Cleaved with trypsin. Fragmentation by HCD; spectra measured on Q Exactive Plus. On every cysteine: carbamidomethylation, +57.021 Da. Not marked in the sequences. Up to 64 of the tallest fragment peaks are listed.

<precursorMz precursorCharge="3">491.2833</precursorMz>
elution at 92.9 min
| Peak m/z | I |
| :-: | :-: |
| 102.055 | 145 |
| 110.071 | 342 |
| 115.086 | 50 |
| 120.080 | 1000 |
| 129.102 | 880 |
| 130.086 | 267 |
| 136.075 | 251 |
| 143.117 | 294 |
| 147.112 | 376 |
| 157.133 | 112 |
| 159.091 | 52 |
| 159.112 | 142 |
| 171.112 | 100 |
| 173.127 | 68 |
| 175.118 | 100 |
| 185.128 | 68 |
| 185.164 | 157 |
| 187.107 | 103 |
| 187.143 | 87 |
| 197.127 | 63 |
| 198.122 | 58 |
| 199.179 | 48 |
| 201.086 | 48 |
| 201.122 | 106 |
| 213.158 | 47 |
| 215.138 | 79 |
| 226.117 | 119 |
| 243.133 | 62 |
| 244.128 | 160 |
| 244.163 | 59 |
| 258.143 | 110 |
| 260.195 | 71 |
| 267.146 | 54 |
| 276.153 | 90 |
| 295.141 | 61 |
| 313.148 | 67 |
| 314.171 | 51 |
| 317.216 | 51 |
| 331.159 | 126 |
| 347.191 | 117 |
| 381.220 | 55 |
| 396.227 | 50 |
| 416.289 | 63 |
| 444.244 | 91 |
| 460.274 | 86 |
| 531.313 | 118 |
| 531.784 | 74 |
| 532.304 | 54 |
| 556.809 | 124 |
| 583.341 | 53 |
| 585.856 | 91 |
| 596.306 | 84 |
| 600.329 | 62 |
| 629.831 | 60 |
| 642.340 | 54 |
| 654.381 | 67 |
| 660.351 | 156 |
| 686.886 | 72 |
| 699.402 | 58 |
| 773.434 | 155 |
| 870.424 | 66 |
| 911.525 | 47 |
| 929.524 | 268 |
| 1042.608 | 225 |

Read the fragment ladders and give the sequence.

The 3+ precursor at m/z 491.2833 corresponds to a neutral mass of 1470.828 Da.

y ions, from the C-terminus, starting at water plus a proton (19.018):
y1 147.112: +128.094 = K
y2 276.153: +129.041 = possibly E
y3 347.191: +71.038 = A
y4 460.274: +113.083 = L/I
y5 531.313: +71.039 = A
y6 660.351: +129.038 = possibly E
y7 773.434: +113.083 = L/I
y 929.524: +156.090 = a mass that would fit R, or G + V
y 1042.608: +113.084 = L/I
Delta (MH+ - last y): 429.23 = an unresolved gap

b series read N-terminus first; origin at a proton (1.007):
b2 187.107: +186.100 = a mass that would fit S + V
b 600.329: +413.222 = an unresolved gap
b 699.402: +99.073 = V

b 187.107 plus y 1042.608 differs from the neutral mass plus two protons by 243.13 = a mass that would fit D + K, or R + S
b 600.329 plus y 929.524 differs from the neutral mass plus two protons by 57.01 = G

Putting the steps together: {186.100}{243.13}LGVL{129.038}ALA{129.041}K. This is not a full sequence. L stands for leucine or isoleucine, which have the same mass.

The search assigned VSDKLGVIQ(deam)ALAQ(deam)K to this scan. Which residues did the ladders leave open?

VS accounts for the 186.100 gap (calc. 186.100).
DK accounts for the 243.13 gap (calc. 243.122).
Q(deam) accounts for the 129.038 gap (calc. 129.043).
Q(deam) accounts for the 129.041 gap (calc. 129.043).
Calculated mass 1470.829 Da; observed 1470.828 Da.

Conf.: 99%
Labelled peaks: y1 = 147.112, y2 = 276.153, y3 = 347.191, y4 = 460.274, y5 = 531.313, y6 = 660.351, y7 = 773.434, y9 = 929.524, y10 = 1042.608, y11^2 = 585.856, y13^2 = 686.886, b2 = 187.107, b6 = 600.329, b7 = 699.402, y1-H2O = 129.102, y1-NH3 = 130.086, y2-H2O = 258.143, a2 = 159.112, int(SDK-H2O) = 313.148, int(IQ(deam)A) = 314.171, int(SDK) = 331.159, int(SDKL) = 444.244